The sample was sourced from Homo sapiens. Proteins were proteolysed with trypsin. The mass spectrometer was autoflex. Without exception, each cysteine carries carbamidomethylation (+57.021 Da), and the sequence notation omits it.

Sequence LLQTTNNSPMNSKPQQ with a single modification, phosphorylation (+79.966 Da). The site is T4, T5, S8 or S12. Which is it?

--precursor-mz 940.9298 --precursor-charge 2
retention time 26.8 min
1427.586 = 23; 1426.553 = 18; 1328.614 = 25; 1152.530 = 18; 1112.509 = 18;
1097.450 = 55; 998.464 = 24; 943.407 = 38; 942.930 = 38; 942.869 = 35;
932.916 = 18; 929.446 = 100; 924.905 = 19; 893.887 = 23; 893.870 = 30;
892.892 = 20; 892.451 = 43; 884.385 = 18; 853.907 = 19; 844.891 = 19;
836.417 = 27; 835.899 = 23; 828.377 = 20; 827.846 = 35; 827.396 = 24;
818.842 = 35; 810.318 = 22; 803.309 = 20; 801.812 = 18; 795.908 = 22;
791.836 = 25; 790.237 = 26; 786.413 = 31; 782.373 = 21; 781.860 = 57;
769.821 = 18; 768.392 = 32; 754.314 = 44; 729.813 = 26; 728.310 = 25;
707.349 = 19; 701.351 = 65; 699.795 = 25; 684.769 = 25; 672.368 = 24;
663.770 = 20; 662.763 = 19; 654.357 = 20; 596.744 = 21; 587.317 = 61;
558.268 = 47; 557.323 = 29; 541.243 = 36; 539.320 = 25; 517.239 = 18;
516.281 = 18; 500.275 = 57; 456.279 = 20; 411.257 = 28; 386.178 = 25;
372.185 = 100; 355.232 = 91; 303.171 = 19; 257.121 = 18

S8 is the modified position, so the peptide reads LLQTTNNS[Phospho]PMNSKPQQ. b5 at 557.323 and y11^2 at 662.763 will fit S8 but will not fit T5. For b4 at 456.279, b5 at 557.323 and y11^2 at 662.763, S8 gives a match and placement on T4 gives none. Placement on S8 fits y5 at 587.317, y6 at 701.351 and y8 at 929.446; placement on S12 does not.

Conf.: 99%
Fragment assignments: 257.12 [y2-H2O], 355.23 [b3], 372.19 [y3], 456.28 [b4], 500.28 [y4], 539.32 [b5-H2O], 557.32 [b5], 558.27 [int PMNSK], 587.32 [y5], 596.74 [y10-H2O^2], 662.76 [y11^2], 701.35 [y6], 768.39 [b7-NH3], 818.84 [y14-H2O^2], 827.85 [y14^2], 884.39 [y15^2], 929.45 [y8], 998.46 [y9-H3PO4], 1112.51 [y10-H3PO4]